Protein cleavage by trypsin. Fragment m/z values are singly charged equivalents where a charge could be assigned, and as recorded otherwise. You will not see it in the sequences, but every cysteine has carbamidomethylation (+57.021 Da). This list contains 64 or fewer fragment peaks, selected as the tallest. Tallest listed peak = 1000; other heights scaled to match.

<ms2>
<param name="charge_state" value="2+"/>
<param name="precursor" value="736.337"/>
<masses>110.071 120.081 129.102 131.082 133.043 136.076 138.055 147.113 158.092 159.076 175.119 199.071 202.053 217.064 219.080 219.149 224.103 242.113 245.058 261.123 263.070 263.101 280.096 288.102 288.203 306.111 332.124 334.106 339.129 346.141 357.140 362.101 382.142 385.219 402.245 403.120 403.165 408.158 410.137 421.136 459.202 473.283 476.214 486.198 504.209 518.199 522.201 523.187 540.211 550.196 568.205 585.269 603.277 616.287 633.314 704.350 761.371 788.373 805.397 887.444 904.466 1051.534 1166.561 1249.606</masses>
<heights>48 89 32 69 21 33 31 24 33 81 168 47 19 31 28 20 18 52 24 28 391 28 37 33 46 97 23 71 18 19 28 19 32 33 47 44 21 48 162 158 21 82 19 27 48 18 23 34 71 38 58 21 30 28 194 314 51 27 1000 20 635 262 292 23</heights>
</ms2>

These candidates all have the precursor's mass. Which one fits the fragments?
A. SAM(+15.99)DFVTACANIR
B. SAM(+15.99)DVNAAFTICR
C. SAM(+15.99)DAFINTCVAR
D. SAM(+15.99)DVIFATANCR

Pick A, SAM(+15.99)DFVTACANIR. Matched ions (b and y): 14 for A, 6 for B, 6 for C and 6 for D.

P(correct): 0.99
Annotation:
- y1, 175.12
- y2, 288.20
- y3, 402.25
- y4, 473.28
- y5, 633.31
- y6, 704.35
- y7, 805.40
- y8, 904.47
- y9, 1051.53
- y10, 1166.56
- b2, 159.08
- b3, 306.11
- b4, 421.14
- b5, 568.21
- y1-NH3, 158.09
- y3-NH3, 385.22
- y5-NH3, 616.29
- y7-NH3, 788.37
- y8-NH3, 887.44
- y11-CH4SO, 1249.61
- b3-CH4SO, 242.11
- b3-H2O, 288.10
- b4-CH4SO, 357.14
- b5-CH4SO, 504.21
- b5-H2O, 550.20
- b6-CH4SO, 603.28
- a2, 131.08
- a5, 540.21
- int AM(+15.99), 219.08
- int M(+15.99)D, 263.07
- int DF, 263.10
- int AM(+15.99)D, 334.11
- int M(+15.99)DF, 410.14
- int CANI, 459.20
- immonium F, 120.08
- immonium C(cam), 133.04